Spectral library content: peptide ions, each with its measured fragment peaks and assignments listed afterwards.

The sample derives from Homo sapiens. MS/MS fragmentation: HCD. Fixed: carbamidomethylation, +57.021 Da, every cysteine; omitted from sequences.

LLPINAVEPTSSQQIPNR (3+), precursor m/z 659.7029
171.114: 5 "int(AV)"
175.120: 9 "y1"
183.150: 14 "int(LP-CO)"
199.109: 4 "int(PT)"
199.182: 25 "a2"
211.145: 9 "int(LP)"
216.099: 5 "int(SQ)"
227.177: 14 "b2"
250.990: 4
253.218: 4
255.021: 6
256.005: 5
268.129: 3
273.031: 14
274.015: 4
281.249: 4
284.011: 17
285.157: 7 "int(NAV)"
297.032: 8
315.042: 44
325.190: 14 "int(PIN)"
369.194: 6 "y3-NH3"
386.217: 100 "y3"
388.723: 3
396.226: 21 "int(PINA)"
414.200: 5 "int(NAVE)"
446.234: 7
467.302: 4
471.992: 14
473.962: 3
479.970: 4
495.296: 17 "int(PINAV)"
496.995: 30
499.302: 26 "y4"
501.232: 5 "int(PTSSQ)"
507.974: 5
511.004: 2
520.999: 5
529.016: 4
539.008: 19
542.008: 5
555.789: 4 "y10-NH3 2+"
564.296: 17 "y10 2+"
605.346: 12
607.314: 5
608.390: 2
610.335: 6 "y5-NH3"
622.396: 5 "b6"
624.339: 34 "int(PINAVE)"
627.363: 36 "y5"
629.284: 9
721.466: 4 "b7"
737.418: 6
738.400: 6 "y6-NH3"
755.422: 15 "y6"
842.452: 13 "y7"
850.505: 6 "b8"
929.483: 19 "y8"
1030.540: 6 "y9"
1109.589: 5 "y10-H2O"
1110.578: 5
1127.589: 26 "y10"
1256.616: 9 "y11"
1257.640: 6
Chance of being right: 0.99

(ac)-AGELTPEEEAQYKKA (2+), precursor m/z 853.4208
116.070: 14
120.080: 10
126.054: 8
129.101: 17
136.075: 2 "immonium Y"
138.054: 9
144.065: 3
155.080: 3
156.076: 5
159.075: 5 "int(GE-CO)"
171.075: 16 "b2"
173.091: 10
179.047: 3
186.075: 7
187.070: 62 "int(GE)"
187.143: 4 "int(LT-CO)"
199.107: 7 "int(TP)"
201.122: 7 "y2-NH3"
204.085: 8
215.138: 15 "int(LT)"
218.149: 14 "y2"
225.152: 3
227.102: 5 "int(PE)"
272.123: 8 "a3"
274.088: 8
286.138: 9
287.138: 3
292.164: 3 "int(YK)"
300.117: 100 "b3"
300.152: 6 "int(GEL)"
346.244: 6 "y3"
383.191: 5
385.206: 8 "a4"
401.202: 8 "int(GELT)"
413.201: 44 "b4"
468.244: 3
485.186: 5 "int(PEEE)"
496.240: 7 "b5-H2O"
509.306: 8 "y4"
514.247: 31 "b5"
549.234: 7
556.220: 4 "int(PEEEA)"
596.794: 29 "y10 2+"
647.317: 12 "y11 2+"
670.257: 3
684.281: 7 "int(PEEEAQ)"
708.398: 7 "y6"
713.375: 5
732.248: 6
810.430: 13
837.438: 7 "y7"
844.411: 3 "parent-H2O 2+"
847.344: 9
958.409: 7
966.480: 7 "y8"
975.429: 8
976.445: 3
1029.442: 5
1085.517: 3
1095.532: 5 "y9"
1103.535: 12
1192.578: 97 "y10"
1293.621: 23 "y11"
1406.702: 7 "y12"
Chance of being right: 0.99